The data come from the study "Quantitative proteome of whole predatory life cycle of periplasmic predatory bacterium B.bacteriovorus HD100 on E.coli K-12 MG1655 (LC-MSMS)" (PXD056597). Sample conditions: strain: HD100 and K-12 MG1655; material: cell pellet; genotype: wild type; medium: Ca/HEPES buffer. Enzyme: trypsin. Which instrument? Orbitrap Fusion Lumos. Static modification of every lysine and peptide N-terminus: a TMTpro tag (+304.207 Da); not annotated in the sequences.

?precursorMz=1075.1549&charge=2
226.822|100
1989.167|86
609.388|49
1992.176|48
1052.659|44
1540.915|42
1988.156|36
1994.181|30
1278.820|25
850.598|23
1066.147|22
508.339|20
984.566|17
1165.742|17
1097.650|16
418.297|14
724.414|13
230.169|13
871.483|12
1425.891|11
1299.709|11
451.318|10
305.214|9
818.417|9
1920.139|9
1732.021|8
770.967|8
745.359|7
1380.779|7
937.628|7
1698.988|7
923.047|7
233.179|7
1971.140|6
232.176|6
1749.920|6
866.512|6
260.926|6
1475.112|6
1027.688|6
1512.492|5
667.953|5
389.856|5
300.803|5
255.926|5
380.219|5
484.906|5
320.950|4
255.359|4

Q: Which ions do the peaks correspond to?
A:
451.318 y1 +K
508.339 y2 +G
609.388 y3 +T
724.414 y4 +D
871.483 y5 +F
984.566 y6 +L
1097.650 y7 +I
1299.709 y9 +SD
1732.021 y10 +K
866.512 y10²⁺
418.297 b1 +L
850.598 b2 +K
937.628 b3 +S
1052.659 b4 +D
1165.742 b5 +I
1278.820 b6 +L
1425.891 b7 +F
1540.915 b8 +D
770.967 b8²⁺
1698.988 b10 +TG
1066.147 precursor-H2O²⁺
305.214 intact tag

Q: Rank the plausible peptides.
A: LKSDILFDTGK (confident, 99%)

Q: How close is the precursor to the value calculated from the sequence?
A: Since the calculated m/z is 1075.1561, the error works out to -1.1 ppm.

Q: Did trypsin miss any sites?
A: n = 1; after K2.

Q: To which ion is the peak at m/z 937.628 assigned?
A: m/z 937.628 = b3; the first 3 residues (LKS), charge 1+.